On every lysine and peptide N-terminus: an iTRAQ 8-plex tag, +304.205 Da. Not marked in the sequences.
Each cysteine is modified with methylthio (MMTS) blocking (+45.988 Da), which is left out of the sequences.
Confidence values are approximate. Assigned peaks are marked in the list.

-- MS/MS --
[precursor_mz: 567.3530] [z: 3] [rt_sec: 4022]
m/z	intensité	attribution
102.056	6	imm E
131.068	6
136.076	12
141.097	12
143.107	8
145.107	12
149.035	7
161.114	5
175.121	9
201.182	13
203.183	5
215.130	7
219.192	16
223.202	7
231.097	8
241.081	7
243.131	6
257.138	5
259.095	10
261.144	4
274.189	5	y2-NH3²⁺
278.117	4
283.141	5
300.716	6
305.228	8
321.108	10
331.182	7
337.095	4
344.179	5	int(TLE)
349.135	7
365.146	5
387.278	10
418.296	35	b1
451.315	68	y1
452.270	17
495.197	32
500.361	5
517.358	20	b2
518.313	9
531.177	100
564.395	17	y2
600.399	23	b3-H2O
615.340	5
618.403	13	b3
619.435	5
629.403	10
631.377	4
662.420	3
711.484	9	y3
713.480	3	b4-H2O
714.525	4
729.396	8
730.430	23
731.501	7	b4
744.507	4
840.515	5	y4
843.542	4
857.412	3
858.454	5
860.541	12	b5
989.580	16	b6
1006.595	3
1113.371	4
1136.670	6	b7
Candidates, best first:
1) LVTLEEFLK | 99%
Modified residues: only the fixed ones
Elemental formula: C66[13C]14H134N16[15N]2O21
Calculated monoisotopic mass: 1699.0381 Da
Mass error: -0.6 ppm
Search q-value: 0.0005
Precursor neutral mass: 1699.037 Da
Order taken from the database: none

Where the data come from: Biological source: Homo sapiens. Experimental condition: strain: Calu-3; material: cells. The sample was digested using trypsin. Recorded on TripleTOF 5600.